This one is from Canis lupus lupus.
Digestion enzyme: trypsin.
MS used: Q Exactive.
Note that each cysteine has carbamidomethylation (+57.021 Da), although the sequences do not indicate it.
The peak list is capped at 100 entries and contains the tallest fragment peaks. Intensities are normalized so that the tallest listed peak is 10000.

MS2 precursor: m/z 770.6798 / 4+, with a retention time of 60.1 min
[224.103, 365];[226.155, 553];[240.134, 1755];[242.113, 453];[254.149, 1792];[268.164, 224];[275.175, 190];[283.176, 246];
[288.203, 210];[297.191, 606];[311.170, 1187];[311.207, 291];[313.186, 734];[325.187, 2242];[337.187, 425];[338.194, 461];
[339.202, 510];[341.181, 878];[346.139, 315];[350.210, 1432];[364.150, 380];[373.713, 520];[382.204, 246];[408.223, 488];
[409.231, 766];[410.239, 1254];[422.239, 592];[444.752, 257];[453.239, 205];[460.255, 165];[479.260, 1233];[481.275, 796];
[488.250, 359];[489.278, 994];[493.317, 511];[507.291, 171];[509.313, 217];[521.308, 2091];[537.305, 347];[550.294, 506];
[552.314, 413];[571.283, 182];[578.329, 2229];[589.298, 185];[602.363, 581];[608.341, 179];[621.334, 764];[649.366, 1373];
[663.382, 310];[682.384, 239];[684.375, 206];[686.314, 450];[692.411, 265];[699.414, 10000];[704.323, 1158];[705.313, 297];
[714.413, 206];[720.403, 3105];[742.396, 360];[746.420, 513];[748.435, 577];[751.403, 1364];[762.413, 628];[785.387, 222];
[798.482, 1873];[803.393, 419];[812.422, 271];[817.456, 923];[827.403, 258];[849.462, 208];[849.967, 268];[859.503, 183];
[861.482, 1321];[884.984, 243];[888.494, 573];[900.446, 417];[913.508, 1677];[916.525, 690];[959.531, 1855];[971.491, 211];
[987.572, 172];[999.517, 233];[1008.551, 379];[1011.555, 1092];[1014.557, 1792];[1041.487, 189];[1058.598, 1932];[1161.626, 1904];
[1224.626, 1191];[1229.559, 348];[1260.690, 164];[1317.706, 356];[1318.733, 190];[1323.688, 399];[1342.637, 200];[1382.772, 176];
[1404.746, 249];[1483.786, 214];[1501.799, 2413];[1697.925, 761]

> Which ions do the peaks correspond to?
y6	699.414
b9	720.403
y14	1501.799
AVPG internal	325.187
PGVAPV internal	521.308
b13	1058.598
y10	1161.626
y7	798.482
b12	959.531
VPG internal	254.149
y9	1014.557
b3	240.134
y8	913.508
y6²⁺	350.210
y14²⁺	751.403
PAAAV internal	410.239
b6	479.260
b4	311.170
y20²⁺	1011.555
y4	489.278
b10	817.456
VPSG internal	341.181
b8	621.334
y16	1697.925
AAAV internal	313.186
PGVAP internal	422.239
y5	602.363
b11	888.494
AAVP internal	339.202
b7	550.294
b5	408.223
PSG internal	242.113
APAP internal	337.187
FTD internal	364.150
PSG-H2O internal	224.103
y14-H2O²⁺	742.396
PSGVF internal	488.250
y12	1317.706
PVPSGV internal	537.305
FTD-H2O internal	346.139
y16²⁺ M+1	849.967
a9	692.411
y13	1404.746
a4	283.176
y17²⁺	884.984
y6-NH3	682.384
AVP internal	268.164
y14-H2O	1483.786
y2	288.203
y16²⁺	849.462
PSGVFT internal	589.298
b17	1382.772
PAAAVP internal	507.291
y11	1260.690

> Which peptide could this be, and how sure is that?
AAPAPAAAVPAAVPGVAPVPSGVFTDVPISNIR
Probability: 0.99
Next best: -